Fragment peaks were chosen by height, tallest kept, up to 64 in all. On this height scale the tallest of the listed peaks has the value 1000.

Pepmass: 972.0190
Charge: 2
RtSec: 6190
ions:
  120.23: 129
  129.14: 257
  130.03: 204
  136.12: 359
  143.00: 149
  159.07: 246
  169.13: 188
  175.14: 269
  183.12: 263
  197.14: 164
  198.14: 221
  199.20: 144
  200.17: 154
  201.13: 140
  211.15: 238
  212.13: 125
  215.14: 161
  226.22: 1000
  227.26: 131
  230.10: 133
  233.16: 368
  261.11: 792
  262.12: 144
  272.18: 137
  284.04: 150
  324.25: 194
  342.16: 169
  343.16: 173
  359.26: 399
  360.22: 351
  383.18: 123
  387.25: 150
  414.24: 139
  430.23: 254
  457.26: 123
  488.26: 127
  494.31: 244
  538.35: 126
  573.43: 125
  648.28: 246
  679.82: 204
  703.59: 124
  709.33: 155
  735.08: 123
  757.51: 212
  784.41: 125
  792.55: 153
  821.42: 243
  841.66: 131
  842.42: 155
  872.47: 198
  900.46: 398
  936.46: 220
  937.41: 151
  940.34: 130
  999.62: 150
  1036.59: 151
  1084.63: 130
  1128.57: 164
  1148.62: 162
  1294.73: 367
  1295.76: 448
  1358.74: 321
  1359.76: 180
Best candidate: YPVPQPLLVDIVDTM(ox)AR
ID confidence: firm, 99%
Precursor error: +0.0 ppm
Intensity explained: 26%
Bonds covered: 9 of 16
Observed mass: 1942.023 Da
Residues whose order the peaks leave open: Y1-P2, P6-L7, L8-V9, I11-D13, T14-A16
Labelled peaks:
175.14,y1
494.31,y4
821.42,y7
936.46,y8
1148.62,y10
1358.74,y12
679.82,y12++
792.55,y14++
261.11,b2
457.26,b4
342.16,b3-H2O
233.16,a2
937.41,y8 isotope
1359.76,y12 isotope

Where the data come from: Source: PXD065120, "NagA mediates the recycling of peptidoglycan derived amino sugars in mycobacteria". The sample was obtained from Mycolicibacterium smegmatis. The sample: material: whole cells; medium: Middlebrook 7H9; time: mid-exponential phase (OD600 0.8); genotype: nagA deletion mutant. The digest was prepared with trypsin. Instrument | Orbitrap Fusion. MS2 resolution: low (0.5 m/z tolerance).